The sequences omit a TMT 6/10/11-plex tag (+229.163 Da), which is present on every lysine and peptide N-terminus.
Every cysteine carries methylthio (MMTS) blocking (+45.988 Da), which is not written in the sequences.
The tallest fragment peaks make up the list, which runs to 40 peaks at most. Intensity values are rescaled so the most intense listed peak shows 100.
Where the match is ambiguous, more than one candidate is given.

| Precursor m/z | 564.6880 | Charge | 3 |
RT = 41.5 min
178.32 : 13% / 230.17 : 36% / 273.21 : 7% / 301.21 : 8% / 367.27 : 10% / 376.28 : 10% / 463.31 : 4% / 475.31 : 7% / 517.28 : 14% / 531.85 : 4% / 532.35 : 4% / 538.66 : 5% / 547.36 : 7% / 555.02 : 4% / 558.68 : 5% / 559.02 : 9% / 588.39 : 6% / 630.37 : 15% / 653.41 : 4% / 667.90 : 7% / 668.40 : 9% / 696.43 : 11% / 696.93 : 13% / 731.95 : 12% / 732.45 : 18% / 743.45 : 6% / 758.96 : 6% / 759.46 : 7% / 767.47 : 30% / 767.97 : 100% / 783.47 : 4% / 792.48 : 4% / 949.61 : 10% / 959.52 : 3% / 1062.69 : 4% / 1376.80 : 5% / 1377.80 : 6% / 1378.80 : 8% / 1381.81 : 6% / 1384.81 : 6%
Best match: ASEIISEKK (very strong, 99%)
Modified residues: only the fixed ones
Chemical formula: C67[13C]12H137N14[15N]3O22
Calculated mass: 1691.0438 Da
Explained intensity: 41%
Cleavages seen: 6 of 8
Protein: Nebulin (Neb, A0A571BF58)
Protein positions: 2433-2441
Protein's organism: Mus musculus
Residues the ladder does not order: S2-E3, S6-E7
Matched peaks:
intact tag	230.17
b4	630.37
b3	517.28
y8^2+ isotope	696.93
y8^2+	696.43
y1	376.28
y2^2+	367.27
y4	949.61
precursor-H2O^3+ isotope	559.02
b1	301.21
y4^2+	475.31
a1	273.21
b5	743.45
y6^2+	588.39
precursor-H2O^3+	558.68
y5^2+ isotope	532.35
y5	1062.69
y5^2+	531.85
b7	959.52

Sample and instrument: Sample source (organism): Mus musculus. Sample details: strain: C57BL/6J; material: quadriceps muscle; extract: TiO2 phosphopeptide enrichment (acetyl-lysine flow-through); sex: female; mixed groups: young, aged, aged + Corylin, pooled reference. The sample was digested using trypsin. The experiment used Orbitrap Fusion Lumos as its mass spectrometer.